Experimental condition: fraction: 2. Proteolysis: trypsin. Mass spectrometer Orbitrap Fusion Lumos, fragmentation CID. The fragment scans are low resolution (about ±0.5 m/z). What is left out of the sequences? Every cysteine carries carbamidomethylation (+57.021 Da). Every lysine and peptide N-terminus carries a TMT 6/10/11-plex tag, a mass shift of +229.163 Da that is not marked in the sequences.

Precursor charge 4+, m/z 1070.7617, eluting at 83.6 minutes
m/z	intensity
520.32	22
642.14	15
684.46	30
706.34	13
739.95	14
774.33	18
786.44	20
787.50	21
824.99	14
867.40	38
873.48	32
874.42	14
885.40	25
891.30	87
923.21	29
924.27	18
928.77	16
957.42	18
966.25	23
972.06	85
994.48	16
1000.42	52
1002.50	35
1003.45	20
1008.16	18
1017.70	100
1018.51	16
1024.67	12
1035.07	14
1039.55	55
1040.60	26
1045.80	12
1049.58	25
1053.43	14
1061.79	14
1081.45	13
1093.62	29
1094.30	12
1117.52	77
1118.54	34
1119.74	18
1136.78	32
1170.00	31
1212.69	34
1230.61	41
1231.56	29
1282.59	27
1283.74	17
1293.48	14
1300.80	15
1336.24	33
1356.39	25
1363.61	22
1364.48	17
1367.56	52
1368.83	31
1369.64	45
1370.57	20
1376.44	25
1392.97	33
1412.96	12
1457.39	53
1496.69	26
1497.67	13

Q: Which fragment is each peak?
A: 520.32 is b7++; 684.46 is y11++; 706.34 is b11++; 774.33 is y6; 787.50 is b5; 867.40 is b19+++; 873.48 is y7; 874.42 is y7 13C; 891.30 is b20+++; 957.42 is y22+++; 972.06 is b22+++; 1000.42 is y23+++; 1002.50 is y8; 1003.45 is y8 13C; 1017.70 is b23+++; 1024.67 is y17-H2O++; 1039.55 is b7; 1040.60 is b7 13C; 1081.45 is y26+++; 1117.52 is y9; 1118.54 is y9 13C; 1136.78 is b26+++; 1230.61 is y10; 1231.56 is y10 13C; 1282.59 is b10; 1283.74 is b10 13C; 1300.80 is b19++; 1336.24 is b20++; 1367.56 is y11; 1369.64 is b32+++; 1392.97 is b21++; 1457.39 is b22++; 1496.69 is y12; 1497.67 is y12 13C

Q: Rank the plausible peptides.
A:
1. ELNSNHDGADETSEKEQQEAIEHIDEVQNEIDR (confidence 0.99)